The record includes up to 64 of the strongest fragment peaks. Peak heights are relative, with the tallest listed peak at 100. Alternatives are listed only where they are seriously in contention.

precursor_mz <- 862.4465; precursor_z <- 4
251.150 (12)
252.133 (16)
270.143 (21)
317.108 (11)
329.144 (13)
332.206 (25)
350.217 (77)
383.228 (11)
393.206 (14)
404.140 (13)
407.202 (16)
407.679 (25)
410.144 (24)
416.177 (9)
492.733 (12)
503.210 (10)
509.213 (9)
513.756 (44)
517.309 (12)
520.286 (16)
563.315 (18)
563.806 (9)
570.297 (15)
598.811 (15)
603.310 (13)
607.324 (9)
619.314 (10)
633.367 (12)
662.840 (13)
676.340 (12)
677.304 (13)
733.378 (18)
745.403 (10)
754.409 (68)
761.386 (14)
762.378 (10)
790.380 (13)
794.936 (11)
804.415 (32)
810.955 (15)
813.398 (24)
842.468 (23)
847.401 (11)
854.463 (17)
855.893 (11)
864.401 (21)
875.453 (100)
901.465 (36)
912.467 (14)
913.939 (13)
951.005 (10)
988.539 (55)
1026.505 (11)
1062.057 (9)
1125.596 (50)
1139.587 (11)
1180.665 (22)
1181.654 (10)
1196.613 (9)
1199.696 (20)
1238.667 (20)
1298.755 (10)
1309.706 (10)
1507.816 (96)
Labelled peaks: 517.309 y(4)+; 733.378 y(6)+ +SE; 804.415 y(7)+ +A; 875.453 y(8)+ +A; 988.539 y(9)+ +I; 1125.596 y(10)+ +H; 1238.667 y(11)+ +I; 1309.706 y(12)+ +A; 1507.816 y(14)+ +PT; 754.409 y(14)++; 810.955 y(15)++ +I; 1062.057 y(20)++; 350.217 b(3)+ +LVH; 676.340 b(6)+ +PND; 813.398 b(7)+ +H; 407.202 b(7)++; 912.467 b(8)+ +V; 1026.505 b(9)+ +N; 513.756 b(9)++; 1139.587 b(10)+ +L; 570.297 b(10)++; 1196.613 b(11)+ +G; 598.811 b(11)++; 662.840 b(12)++ +Q; 864.401 b(16)++; 913.939 b(17)++ +V; 745.403 y(14)-H2O++; 332.206 b(3)-H2O+; 855.893 b(16)-NH3++; 251.150 internal IH; 252.133 internal PTA-H2O; 270.143 internal PTA; 317.108 internal SND; 329.144 internal NDV; 383.228 internal IPTA; 404.140 internal SSND; 416.177 internal SNDV; 520.286 internal PTAIH; 633.367 internal PTAIHI
Proposed peptides:
1. LVHPNDHVNLGQSSNDVIPTAIHIAASETIQR, 99%
Mass error: -3.9 ppm
Protein: Fumarate hydratase class II (fumC, A0A0K2GC26)
Position in protein: 141-172
Neutral mass: 3445.757 Da

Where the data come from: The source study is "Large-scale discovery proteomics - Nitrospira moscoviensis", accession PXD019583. The biological material was derived from Nitrospira moscoviensis. Experimental condition: run type: fraction series; strain: M-1; genome: NZ_CP011801.1; material: cells; medium: NOB mineral salts medium with nitrite; setting: membrane bioreactor, steady state; extract: soluble protein fraction, high pH reversed-phase fractionated; fraction: high pH fraction 6. Proteolytic enzyme: trypsin. MS/MS acquired on Q Exactive.